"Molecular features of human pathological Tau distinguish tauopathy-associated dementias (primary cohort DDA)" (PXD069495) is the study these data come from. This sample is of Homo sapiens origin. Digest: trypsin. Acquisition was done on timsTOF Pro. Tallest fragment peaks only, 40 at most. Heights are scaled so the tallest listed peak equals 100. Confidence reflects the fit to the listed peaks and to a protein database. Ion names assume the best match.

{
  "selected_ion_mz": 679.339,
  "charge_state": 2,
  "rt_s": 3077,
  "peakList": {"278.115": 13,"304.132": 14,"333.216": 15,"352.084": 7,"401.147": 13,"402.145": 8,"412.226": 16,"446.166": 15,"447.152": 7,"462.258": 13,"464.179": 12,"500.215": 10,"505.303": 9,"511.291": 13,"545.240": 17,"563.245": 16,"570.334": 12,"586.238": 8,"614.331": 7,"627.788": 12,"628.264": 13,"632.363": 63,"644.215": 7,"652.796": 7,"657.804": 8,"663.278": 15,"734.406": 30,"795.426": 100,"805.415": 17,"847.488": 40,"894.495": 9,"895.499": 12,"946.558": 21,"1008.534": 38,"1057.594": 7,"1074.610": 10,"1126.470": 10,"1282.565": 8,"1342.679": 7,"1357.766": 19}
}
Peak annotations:
y7	795.426
y6	632.363
y9	1008.534
b5-H2O	545.240
b5	563.245
b4-H2O	446.166
y3	333.216
y4	462.258
int(YN)	278.115
b4	464.179
y8	894.495
b4-NH3	447.152
Possible sequences:
1) EGYNVYGIESVK - confident
Mods: none | Elemental formula: C61H92N14O21 | Calculated monoisotopic mass: 1356.6561 Da | Matched intensity: 47% | Backbone bonds with an ion: 6 of 11 | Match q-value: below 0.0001 | Protein's organism: Homo sapiens | Residues the ladder does not order: E1-Y3, G7-I8, S10-K12